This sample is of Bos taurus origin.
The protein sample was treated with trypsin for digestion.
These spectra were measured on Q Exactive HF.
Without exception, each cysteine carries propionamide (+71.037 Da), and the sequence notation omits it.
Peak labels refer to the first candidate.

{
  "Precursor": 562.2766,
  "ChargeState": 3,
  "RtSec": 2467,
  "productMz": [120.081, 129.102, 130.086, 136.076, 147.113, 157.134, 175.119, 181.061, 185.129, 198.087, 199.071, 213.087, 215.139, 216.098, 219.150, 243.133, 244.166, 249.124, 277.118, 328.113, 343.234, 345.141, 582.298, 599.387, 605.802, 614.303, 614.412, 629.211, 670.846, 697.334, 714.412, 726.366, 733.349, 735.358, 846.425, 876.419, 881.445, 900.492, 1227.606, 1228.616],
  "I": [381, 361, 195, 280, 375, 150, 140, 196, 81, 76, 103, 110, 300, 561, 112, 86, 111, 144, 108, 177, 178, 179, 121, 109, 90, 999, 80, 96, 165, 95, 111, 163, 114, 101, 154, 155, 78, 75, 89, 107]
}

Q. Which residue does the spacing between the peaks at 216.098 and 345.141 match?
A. The residue mass of glutamate (E) is 129.043, which matches the gap of 129.043.

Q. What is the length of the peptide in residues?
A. Residue count: 14.

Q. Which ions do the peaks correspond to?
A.
  147.113 y1
  343.234 y3
  599.387 y5
  714.412 y6
  900.492 y7
  1227.606 y10
  614.303 y10²⁺
  670.846 y11²⁺
  216.098 b2
  345.141 b3
  129.102 y1-H2O
  130.086 y1-NH3
  726.366 y12-H2O²⁺
  198.087 b2-H2O
  199.071 b2-NH3
  328.113 b3-NH3
  213.087 int PD
  215.139 int EL-CO
  243.133 int EL
  1228.616 y10 13C

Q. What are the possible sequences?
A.
1. SQELPDDWDKQPVK (0.99)

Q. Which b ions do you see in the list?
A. b2 and b3.